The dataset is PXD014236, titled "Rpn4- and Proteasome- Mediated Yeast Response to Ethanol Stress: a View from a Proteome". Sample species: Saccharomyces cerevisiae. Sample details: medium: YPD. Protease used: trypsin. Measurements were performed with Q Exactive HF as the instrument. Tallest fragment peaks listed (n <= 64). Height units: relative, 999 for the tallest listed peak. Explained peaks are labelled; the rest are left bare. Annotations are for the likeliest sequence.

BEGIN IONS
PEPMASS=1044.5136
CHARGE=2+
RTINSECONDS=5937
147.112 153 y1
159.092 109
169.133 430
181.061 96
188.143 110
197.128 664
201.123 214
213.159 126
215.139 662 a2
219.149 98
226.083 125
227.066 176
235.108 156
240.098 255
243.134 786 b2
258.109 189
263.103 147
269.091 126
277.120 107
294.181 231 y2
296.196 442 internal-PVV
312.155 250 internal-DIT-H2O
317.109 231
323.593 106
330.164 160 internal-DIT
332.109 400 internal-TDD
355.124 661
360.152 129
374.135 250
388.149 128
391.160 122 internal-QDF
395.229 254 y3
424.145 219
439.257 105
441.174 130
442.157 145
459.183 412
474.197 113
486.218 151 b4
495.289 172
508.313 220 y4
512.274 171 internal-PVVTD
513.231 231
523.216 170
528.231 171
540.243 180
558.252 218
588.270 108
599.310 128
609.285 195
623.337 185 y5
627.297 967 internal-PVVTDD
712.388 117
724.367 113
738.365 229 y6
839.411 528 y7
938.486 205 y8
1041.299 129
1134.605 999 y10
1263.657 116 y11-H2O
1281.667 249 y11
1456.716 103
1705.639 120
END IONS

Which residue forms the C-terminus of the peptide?
Lysine, i.e. K.

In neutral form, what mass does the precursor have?
The calculation (m/z − 1.00728) × 2 returns 2087.013 Da.

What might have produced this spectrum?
{"LEQDFSSFPVVTDDITFK": "99%"}